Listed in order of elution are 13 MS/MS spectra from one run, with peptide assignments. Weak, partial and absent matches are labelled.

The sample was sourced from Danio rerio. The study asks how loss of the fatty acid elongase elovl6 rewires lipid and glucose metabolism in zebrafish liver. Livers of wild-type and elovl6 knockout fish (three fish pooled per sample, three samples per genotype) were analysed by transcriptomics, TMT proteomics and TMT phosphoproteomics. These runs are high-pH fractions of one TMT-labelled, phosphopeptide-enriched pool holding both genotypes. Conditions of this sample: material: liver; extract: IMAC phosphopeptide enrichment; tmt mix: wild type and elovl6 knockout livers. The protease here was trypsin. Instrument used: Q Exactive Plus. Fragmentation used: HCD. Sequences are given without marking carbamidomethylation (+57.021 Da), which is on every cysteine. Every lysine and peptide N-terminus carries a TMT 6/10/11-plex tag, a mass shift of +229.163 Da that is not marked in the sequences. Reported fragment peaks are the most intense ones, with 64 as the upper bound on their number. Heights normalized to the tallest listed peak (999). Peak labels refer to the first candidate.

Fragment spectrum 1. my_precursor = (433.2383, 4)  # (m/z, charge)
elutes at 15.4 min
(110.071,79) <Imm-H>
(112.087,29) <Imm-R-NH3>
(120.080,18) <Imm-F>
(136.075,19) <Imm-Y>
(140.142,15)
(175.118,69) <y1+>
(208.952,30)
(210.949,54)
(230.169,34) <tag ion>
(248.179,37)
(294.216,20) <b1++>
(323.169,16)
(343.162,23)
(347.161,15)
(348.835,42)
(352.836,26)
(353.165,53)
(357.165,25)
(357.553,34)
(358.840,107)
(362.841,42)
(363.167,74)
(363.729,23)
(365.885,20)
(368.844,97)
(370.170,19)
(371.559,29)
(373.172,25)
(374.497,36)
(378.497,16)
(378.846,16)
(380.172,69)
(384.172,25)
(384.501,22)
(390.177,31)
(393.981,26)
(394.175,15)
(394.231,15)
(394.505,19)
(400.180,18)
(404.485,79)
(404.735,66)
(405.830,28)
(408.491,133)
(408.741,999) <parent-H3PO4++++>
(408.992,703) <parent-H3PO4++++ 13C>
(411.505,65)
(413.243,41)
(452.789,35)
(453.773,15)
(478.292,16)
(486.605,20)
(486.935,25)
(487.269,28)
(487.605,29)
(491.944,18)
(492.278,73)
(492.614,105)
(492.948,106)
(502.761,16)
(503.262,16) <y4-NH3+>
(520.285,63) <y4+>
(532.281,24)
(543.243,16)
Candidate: KY(+79.97)HSRPTFR (50%); else KYHS(+79.97)RPTFR (35%)

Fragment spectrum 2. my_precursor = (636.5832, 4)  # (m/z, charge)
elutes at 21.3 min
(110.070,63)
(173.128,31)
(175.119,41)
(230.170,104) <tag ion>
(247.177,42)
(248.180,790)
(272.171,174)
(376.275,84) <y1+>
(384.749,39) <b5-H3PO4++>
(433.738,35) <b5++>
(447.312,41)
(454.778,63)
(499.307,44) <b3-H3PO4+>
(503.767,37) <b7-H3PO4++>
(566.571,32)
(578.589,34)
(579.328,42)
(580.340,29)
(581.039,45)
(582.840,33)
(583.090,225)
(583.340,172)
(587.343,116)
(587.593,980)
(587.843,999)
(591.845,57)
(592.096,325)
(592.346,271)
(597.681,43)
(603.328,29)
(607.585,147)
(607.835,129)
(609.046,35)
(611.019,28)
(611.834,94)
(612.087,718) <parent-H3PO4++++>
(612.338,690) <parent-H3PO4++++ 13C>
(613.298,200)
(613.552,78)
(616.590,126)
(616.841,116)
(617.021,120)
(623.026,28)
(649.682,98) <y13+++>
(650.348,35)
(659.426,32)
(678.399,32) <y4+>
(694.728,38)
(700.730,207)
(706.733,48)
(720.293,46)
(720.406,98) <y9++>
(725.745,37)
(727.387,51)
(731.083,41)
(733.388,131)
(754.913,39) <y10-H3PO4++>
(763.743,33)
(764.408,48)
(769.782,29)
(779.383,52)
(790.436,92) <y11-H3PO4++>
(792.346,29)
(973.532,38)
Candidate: LS(+79.97)SLRAS(+79.97)TSKSESSQK (45%); else LSS(+79.97)LRAS(+79.97)TSKSESSQK (40%)

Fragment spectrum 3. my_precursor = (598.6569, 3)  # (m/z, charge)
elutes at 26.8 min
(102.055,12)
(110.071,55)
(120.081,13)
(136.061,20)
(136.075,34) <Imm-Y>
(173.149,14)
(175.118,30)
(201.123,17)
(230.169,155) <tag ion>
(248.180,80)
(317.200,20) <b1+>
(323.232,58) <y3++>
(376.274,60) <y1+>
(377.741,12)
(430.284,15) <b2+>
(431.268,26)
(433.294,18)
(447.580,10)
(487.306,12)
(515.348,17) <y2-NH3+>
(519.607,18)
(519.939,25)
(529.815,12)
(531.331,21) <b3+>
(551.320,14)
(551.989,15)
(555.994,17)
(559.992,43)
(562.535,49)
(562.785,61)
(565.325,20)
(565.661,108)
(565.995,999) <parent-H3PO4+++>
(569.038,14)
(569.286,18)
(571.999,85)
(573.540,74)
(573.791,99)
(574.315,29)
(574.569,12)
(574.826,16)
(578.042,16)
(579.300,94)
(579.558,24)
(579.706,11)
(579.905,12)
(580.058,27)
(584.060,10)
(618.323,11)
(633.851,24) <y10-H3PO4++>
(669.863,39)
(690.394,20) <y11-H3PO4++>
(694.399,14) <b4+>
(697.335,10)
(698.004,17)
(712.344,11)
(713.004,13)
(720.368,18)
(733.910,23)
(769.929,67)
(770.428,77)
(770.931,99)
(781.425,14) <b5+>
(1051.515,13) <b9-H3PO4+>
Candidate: SITYSSGGS(+79.97)IRK (50%); else SITYSS(+79.97)GGSIRK (40%)

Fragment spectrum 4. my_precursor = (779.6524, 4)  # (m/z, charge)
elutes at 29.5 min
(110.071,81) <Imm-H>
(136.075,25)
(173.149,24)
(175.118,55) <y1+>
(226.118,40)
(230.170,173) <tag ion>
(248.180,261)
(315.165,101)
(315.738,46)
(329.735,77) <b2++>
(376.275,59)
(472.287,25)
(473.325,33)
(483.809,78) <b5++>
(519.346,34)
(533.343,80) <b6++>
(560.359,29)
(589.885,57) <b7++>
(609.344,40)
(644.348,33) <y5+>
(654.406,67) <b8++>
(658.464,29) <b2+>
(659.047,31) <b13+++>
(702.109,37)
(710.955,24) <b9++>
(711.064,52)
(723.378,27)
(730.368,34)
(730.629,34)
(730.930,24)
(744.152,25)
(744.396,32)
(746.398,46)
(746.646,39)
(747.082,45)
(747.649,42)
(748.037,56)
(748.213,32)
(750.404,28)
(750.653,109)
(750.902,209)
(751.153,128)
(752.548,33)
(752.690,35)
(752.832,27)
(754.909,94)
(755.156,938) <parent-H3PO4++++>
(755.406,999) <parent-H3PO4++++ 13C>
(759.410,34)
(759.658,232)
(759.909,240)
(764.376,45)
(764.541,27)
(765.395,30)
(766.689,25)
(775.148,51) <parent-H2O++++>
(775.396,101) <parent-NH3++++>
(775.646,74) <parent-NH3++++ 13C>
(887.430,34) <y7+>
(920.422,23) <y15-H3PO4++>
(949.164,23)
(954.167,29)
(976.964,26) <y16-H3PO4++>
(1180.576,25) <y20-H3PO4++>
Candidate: AKPPNVLEITHCRSS(+79.97)NENLNQR (40%); else AKPPNVLEITHCRS(+79.97)SNENLNQR (40%); else AKPPNVLEIT(+79.97)HCRSSNENLNQR (10%)

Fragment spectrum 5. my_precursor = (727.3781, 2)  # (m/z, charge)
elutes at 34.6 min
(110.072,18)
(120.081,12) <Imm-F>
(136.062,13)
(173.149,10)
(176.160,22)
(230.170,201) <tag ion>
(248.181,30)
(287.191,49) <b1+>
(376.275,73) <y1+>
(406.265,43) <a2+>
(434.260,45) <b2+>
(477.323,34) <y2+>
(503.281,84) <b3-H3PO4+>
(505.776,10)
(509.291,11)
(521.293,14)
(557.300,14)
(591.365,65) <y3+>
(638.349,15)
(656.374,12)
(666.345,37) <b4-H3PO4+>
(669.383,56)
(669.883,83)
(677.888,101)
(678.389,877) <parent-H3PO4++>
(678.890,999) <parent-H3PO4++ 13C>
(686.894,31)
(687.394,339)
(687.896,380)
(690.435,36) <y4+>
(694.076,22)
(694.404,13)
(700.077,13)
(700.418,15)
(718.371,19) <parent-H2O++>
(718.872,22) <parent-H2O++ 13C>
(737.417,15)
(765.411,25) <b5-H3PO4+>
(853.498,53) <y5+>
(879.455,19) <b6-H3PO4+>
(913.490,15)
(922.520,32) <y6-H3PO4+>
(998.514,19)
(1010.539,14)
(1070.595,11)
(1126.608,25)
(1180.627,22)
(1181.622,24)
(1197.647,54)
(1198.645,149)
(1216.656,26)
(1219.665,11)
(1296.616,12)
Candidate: GFS(+79.97)YVNTK (99%)

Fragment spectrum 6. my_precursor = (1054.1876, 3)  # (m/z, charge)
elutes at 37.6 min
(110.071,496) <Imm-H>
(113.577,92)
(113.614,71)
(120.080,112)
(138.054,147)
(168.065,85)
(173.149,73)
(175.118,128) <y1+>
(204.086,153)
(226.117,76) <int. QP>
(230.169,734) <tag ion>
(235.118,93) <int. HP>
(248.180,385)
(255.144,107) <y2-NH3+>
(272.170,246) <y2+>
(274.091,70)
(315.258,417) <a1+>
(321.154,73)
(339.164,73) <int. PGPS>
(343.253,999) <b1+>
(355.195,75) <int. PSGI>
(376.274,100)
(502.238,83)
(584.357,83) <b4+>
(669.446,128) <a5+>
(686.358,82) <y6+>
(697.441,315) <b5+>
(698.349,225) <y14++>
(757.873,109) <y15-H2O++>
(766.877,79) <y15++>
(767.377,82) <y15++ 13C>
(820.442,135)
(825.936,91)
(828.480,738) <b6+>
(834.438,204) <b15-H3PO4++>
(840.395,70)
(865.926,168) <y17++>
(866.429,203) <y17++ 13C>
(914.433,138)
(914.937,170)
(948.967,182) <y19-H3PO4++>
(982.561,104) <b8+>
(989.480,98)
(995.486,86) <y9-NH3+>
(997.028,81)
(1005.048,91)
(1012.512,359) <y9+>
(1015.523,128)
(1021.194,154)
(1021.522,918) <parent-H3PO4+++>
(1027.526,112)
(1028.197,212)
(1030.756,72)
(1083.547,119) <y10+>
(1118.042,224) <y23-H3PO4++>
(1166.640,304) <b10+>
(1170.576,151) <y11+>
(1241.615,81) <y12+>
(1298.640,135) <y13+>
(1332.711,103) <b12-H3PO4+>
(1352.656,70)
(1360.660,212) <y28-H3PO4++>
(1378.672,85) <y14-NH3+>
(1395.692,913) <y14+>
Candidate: LPSGIMPGPSPS(+79.97)PTHPGASAPTQGQTQPR (98%)

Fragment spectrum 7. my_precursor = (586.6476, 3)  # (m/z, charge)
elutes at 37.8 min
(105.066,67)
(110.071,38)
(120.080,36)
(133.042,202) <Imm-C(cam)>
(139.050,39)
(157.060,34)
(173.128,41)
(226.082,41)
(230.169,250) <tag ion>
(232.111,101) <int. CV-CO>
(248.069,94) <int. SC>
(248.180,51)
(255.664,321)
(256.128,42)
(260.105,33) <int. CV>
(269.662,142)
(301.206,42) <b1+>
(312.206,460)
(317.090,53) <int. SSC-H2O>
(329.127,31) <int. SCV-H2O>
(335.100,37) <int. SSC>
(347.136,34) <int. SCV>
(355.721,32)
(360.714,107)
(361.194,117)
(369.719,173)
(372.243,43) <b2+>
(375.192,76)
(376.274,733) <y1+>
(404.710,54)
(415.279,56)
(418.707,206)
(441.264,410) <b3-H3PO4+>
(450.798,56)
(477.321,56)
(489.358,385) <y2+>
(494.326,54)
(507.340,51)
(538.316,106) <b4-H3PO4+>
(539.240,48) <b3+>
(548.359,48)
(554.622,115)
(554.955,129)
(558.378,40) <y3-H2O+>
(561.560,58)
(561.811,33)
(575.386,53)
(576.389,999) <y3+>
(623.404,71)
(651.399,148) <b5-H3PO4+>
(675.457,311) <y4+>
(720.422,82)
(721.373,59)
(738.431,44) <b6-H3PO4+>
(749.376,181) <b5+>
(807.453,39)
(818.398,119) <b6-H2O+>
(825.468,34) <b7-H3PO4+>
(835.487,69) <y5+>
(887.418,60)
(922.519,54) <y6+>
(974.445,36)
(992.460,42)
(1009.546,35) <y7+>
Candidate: AAS(+79.97)PLSSCVSLK (99%)

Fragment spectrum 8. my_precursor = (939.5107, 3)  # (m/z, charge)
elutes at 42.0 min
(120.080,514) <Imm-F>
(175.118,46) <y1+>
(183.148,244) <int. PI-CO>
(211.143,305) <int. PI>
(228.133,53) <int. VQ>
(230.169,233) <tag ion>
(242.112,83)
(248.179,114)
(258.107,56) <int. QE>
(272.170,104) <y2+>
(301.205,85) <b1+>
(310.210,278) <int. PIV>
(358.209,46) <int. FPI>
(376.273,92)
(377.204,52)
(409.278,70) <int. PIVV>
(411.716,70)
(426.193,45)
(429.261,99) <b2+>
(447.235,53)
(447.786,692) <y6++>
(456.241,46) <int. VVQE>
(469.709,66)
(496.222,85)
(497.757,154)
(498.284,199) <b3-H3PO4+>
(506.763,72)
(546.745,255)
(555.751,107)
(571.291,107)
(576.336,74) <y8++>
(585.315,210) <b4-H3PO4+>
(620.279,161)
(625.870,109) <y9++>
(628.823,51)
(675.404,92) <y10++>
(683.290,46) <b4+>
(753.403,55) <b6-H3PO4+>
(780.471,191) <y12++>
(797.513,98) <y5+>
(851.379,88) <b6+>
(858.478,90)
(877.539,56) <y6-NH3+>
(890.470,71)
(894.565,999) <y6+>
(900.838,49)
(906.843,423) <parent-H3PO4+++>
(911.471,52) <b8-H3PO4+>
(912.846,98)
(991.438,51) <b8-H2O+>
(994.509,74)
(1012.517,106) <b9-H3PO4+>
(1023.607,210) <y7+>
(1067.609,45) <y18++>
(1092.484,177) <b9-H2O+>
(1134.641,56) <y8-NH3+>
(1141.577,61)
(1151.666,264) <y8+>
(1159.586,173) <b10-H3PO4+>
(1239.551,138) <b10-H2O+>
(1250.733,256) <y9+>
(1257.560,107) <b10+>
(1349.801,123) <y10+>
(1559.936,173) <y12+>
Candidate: AQS(+79.97)SPASATFPIVVQEPPAKPR (50%); else AQSS(+79.97)PASATFPIVVQEPPAKPR (50%)

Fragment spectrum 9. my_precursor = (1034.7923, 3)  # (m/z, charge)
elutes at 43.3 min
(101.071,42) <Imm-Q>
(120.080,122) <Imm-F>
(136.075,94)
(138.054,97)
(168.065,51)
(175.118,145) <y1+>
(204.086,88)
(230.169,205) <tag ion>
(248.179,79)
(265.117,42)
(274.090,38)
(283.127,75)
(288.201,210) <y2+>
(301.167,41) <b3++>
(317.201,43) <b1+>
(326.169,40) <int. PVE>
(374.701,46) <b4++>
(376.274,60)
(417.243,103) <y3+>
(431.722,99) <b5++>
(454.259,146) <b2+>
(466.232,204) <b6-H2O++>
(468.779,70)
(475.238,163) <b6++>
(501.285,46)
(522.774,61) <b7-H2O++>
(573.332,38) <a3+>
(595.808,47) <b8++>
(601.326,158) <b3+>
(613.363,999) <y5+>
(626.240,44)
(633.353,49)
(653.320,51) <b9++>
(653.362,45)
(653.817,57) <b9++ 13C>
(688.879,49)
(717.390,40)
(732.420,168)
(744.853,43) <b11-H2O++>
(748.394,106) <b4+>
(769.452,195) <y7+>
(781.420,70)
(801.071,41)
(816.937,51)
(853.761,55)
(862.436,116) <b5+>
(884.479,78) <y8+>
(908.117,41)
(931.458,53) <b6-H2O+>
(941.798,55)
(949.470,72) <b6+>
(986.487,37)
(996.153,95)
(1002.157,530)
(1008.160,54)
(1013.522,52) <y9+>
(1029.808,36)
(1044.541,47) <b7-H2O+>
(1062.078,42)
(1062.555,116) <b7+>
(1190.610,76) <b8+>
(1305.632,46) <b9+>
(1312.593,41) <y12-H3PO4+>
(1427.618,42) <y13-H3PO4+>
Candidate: SHFFNSLQDNSADDS(+79.97)DEDGVPVELR (90%); else SHFFNSLQDNS(+79.97)ADDSDEDGVPVELR (10%)

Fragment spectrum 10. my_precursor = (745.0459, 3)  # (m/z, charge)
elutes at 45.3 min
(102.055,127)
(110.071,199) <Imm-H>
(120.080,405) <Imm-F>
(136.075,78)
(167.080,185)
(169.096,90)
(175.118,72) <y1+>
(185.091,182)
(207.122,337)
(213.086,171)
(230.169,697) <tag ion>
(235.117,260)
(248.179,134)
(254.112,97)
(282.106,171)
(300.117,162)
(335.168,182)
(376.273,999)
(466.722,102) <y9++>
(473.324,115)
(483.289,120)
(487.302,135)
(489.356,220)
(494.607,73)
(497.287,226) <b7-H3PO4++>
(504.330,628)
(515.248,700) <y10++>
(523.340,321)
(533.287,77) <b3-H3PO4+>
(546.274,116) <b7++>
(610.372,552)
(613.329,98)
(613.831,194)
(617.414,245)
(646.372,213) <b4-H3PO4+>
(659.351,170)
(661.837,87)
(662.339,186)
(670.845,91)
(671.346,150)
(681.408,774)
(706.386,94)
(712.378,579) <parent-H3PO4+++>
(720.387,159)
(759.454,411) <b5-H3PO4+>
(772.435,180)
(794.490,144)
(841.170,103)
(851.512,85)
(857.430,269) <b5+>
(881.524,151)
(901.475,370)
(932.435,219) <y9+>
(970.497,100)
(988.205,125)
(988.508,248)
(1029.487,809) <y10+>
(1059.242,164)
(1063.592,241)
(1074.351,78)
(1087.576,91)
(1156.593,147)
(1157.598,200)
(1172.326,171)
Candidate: SFS(+79.97)LLPHLPPSSSPSSQR (60%); else S(+79.97)FSLLPHLPPSSSPSSQR (30%)

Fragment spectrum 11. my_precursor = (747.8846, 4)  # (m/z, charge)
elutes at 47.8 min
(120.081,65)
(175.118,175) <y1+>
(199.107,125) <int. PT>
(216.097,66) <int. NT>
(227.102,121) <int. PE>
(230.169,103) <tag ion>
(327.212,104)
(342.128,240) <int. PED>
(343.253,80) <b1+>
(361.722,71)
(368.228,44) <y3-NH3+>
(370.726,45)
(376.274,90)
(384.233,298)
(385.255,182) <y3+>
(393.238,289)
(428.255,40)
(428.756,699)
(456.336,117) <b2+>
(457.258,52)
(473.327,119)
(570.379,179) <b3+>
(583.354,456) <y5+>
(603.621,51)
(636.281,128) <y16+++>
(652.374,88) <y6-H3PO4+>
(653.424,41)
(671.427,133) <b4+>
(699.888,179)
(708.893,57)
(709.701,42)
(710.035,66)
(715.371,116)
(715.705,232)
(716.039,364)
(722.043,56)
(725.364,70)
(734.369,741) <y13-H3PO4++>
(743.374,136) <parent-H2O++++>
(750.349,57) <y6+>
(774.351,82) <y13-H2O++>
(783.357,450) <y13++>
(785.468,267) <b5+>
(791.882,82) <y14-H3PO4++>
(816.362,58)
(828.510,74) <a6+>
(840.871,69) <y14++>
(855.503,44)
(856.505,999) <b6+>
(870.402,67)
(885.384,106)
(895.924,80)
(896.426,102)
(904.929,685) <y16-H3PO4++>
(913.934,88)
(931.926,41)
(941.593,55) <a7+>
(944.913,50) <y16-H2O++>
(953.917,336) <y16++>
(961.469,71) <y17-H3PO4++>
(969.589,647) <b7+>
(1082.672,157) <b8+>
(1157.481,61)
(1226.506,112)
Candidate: LLNTNALIPEDPSLCSRDS(+79.97)PTPLR (95%)

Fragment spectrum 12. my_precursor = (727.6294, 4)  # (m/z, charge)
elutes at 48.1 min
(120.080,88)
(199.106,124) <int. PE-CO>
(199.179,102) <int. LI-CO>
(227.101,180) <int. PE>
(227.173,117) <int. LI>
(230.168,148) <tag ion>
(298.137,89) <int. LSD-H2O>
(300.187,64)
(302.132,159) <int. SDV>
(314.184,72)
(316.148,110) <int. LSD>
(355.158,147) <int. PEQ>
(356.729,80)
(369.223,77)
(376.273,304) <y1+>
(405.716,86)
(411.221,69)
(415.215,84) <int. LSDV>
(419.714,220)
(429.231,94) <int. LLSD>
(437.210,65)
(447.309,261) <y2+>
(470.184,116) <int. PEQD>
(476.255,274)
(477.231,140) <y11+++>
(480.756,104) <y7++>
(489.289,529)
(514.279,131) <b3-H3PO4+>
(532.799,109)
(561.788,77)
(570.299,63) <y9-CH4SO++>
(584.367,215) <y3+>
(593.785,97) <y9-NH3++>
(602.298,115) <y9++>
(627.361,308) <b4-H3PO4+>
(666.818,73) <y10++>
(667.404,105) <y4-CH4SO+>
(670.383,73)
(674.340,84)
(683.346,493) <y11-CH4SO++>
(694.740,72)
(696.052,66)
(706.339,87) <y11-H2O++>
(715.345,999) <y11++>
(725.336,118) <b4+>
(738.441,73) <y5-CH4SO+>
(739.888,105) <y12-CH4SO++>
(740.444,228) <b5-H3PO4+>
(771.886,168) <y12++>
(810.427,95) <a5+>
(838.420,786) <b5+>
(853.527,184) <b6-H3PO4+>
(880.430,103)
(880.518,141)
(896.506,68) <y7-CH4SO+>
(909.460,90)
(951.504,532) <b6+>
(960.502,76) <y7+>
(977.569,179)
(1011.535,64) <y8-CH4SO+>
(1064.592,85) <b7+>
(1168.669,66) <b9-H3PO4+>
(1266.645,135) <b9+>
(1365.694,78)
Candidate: SQS(+79.97)LILLSDVLPEQDGTAM(+15.99)HAK (60%); else S(+79.97)QSLILLSDVLPEQDGTAM(+15.99)HAK (40%)

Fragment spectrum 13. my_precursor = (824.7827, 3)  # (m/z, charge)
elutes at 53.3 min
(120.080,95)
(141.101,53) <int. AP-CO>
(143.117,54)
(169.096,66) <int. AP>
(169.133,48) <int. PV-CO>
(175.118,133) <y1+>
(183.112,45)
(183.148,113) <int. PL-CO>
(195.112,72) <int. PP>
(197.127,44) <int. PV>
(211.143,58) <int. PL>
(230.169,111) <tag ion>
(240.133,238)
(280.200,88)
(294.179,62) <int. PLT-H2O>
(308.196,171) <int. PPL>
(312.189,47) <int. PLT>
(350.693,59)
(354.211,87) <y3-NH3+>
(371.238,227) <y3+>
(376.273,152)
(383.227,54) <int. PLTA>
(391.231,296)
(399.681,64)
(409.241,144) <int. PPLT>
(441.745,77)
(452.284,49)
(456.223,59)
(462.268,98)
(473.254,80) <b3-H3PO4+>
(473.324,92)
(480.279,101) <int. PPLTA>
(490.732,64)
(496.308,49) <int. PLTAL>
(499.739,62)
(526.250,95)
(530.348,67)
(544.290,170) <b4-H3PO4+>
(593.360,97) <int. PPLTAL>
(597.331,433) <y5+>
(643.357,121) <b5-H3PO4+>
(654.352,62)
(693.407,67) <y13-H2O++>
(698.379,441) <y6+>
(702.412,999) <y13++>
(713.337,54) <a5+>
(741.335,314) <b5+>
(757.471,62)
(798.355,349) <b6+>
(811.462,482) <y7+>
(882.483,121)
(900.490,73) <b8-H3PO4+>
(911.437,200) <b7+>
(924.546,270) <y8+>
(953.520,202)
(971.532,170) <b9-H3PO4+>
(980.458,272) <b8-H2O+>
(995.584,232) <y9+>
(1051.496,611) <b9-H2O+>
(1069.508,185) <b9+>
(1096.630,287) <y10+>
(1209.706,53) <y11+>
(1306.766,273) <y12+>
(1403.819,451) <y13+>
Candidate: SSS(+79.97)AVGLSAPPLTALITPEPVR (50%); else SS(+79.97)SAVGLSAPPLTALITPEPVR (30%); else S(+79.97)SSAVGLSAPPLTALITPEPVR (20%)